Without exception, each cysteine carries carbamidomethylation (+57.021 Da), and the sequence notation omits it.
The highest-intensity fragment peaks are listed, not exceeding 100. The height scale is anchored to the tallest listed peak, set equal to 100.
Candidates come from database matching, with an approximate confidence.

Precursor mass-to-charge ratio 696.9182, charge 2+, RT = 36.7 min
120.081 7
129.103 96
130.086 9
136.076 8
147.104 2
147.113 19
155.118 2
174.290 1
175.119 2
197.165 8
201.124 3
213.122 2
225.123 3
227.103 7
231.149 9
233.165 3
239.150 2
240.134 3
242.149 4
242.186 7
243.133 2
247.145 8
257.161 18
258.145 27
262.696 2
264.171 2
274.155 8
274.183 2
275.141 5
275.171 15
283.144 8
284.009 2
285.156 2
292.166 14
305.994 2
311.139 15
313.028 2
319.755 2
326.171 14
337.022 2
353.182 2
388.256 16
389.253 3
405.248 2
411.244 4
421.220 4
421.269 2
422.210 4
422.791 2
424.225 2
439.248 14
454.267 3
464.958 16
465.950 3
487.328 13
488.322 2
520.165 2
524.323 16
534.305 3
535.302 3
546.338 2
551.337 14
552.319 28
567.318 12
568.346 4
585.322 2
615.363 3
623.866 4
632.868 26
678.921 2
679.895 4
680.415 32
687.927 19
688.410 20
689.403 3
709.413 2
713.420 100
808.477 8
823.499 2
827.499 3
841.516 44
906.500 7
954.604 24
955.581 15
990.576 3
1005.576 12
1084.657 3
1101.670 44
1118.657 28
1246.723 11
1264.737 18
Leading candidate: KYFLKPEVLQK (99%)
Modifications: none | Mass error: +3.0 ppm | Share of listed intensity explained: 81% | Backbone bonds with an ion: 9 of 10 | Protein's organism: Homo sapiens | Order not shown by the fragments: P6-E7
Fragment matches:
* 120.081 = imm. F
* 129.103 = y1-18
* 130.086 = y1-17
* 136.076 = imm. Y
* 147.113 = y1
* 227.103 = int(PE)
* 242.149 = int(LQ)
* 242.186 = int(LK)
* 257.161 = y2-18
* 258.145 = y2-17
* 264.171 = a2
* 274.155 = b2-18
* 275.141 = b2-17
* 275.171 = y2
* 283.144 = int(YF-28)
* 292.166 = b2
* 311.139 = int(YF)
* 326.171 = int(PEV)
* 388.256 = y3
* 389.253 = int(FLK)
* 411.244 = a3
* 421.220 = b3-18
* 422.210 = b3-17
* 424.225 = int(YFL)
* 454.267 = int(KPEV)
* 487.328 = y4
* 524.323 = a4
* 534.305 = b4-18
* 551.337 = y9(2+)
* 552.319 = b4
* 567.318 = int(PEVLQ)
* 623.866 = b10(2+)
* 632.868 = y10(2+)
* 680.415 = b5
* 688.410 = precursor-17(2+)
* 713.420 = y6
* 823.499 = y7-18
* 841.516 = y7
* 906.500 = b7
* 954.604 = y8
* 1005.576 = b8
* 1101.670 = y9
* 1118.657 = b9
* 1246.723 = b10
* 1264.737 = y10

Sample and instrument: Taxon: Homo sapiens. Fragmentation was done with HCD.